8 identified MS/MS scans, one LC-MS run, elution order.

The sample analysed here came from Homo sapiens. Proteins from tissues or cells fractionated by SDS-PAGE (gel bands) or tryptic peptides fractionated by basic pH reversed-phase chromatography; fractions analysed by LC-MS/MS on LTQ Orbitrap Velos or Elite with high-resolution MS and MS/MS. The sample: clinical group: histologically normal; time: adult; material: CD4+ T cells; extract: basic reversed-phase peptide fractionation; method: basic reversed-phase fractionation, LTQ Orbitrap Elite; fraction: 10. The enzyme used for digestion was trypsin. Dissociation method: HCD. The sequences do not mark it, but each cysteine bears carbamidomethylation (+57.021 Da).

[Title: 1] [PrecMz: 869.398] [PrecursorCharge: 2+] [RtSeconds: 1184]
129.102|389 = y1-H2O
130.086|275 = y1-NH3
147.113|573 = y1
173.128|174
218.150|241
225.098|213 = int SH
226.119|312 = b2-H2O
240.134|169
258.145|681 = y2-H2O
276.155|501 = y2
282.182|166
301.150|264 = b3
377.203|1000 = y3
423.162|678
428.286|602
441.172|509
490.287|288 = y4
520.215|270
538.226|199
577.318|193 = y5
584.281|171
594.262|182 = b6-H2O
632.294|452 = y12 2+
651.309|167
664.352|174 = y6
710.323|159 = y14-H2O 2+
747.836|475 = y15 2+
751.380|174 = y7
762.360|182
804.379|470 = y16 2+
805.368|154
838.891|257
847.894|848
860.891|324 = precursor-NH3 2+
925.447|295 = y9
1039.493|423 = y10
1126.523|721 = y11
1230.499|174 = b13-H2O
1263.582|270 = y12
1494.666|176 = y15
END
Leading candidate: [Carbamyl]-SLGSSHSNSSSSSLTEK, probability 0.99

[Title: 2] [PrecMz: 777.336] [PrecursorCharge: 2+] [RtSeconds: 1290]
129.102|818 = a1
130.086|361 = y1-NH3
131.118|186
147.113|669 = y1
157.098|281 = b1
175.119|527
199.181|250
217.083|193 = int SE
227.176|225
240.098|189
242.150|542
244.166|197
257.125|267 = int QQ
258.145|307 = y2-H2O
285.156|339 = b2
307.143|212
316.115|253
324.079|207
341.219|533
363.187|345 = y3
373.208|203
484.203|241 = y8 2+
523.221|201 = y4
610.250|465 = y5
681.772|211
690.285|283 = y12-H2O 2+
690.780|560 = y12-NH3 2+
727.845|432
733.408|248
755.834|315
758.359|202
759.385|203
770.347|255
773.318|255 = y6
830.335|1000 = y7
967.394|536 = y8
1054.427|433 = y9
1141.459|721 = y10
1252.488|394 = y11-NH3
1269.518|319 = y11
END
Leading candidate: [Carbamyl]-LQQSSHGYSCSEK, probability 0.99

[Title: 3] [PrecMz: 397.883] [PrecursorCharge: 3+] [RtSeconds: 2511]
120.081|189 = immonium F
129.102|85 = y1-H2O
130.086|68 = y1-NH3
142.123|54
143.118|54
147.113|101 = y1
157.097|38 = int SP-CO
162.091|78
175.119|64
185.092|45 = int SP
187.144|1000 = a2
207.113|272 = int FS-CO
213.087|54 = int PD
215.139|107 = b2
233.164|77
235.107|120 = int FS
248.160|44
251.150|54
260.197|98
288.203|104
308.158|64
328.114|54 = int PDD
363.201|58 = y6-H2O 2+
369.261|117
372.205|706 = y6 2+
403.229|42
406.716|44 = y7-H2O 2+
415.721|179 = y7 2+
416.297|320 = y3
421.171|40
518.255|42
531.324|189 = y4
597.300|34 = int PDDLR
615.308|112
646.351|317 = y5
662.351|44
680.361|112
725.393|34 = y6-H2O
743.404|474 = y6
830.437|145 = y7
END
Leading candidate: TLFSPDDLRK, probability 0.99

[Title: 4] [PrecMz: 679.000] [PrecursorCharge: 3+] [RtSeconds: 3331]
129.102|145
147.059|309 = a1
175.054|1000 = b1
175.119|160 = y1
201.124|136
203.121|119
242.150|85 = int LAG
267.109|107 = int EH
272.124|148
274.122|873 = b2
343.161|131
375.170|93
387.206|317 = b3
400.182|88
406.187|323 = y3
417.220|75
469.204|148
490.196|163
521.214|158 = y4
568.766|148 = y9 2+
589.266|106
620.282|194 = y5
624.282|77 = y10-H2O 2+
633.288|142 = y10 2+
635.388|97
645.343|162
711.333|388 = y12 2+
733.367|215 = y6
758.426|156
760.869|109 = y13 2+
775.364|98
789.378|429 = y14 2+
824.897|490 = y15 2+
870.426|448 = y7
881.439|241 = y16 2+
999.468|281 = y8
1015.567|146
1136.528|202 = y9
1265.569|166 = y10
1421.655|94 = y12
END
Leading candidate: [Carbamyl]-MVLAGVGVEHEHLVDCAR, probability 0.99

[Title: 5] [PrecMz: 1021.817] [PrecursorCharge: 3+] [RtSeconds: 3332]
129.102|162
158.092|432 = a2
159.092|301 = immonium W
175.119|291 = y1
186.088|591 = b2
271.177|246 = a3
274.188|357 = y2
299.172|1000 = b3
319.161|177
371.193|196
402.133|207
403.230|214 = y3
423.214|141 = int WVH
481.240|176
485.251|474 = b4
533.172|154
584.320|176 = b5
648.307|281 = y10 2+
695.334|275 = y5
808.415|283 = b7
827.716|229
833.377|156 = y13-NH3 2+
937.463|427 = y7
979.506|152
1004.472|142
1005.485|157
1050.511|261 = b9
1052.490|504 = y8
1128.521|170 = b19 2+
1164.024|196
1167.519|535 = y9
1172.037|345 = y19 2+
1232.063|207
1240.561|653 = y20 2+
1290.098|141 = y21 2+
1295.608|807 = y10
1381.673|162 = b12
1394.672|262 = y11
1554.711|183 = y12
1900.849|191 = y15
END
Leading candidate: NALWVHSNQLSMQCVKDDELYEEVR, probability 0.99

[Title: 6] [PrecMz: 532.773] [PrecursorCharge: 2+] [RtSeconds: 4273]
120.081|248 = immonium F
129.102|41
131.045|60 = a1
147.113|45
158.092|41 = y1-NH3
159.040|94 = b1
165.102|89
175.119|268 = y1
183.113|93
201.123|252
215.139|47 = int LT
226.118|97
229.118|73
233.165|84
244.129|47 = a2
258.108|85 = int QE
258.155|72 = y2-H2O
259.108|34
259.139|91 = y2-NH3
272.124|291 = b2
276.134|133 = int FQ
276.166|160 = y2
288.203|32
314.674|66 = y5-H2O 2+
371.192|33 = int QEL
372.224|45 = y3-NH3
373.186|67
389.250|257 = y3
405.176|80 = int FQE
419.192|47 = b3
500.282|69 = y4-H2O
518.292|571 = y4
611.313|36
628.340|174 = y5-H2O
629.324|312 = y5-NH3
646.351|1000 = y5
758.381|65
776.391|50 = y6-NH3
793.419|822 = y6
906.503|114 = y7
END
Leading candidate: [Carbamyl]-DLFQELTR, probability 0.99

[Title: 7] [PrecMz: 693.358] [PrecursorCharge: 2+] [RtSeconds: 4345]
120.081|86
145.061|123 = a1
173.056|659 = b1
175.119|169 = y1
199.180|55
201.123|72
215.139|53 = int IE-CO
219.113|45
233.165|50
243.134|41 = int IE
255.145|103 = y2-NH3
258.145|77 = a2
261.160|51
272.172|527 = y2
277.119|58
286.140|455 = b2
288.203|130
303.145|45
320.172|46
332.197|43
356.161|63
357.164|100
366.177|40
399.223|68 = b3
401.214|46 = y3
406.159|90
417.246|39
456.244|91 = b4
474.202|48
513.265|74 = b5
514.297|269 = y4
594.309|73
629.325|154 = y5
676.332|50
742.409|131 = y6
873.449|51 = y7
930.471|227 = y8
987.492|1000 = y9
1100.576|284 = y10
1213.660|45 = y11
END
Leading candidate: [Carbamyl]-EIIGGMLDIEPR, probability 0.99

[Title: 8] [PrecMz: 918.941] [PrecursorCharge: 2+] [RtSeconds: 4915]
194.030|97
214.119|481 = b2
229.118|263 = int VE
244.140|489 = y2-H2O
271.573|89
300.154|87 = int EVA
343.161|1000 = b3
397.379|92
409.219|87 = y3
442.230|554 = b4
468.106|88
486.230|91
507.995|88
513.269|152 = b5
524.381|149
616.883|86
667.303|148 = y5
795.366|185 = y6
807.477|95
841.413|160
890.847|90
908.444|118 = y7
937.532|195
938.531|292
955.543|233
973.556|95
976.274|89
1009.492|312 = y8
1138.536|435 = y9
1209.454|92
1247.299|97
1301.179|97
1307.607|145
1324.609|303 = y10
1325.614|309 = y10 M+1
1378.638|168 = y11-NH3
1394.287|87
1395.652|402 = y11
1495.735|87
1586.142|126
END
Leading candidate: [Carbamyl]-AVEVAWETLQEEFSR, probability 0.99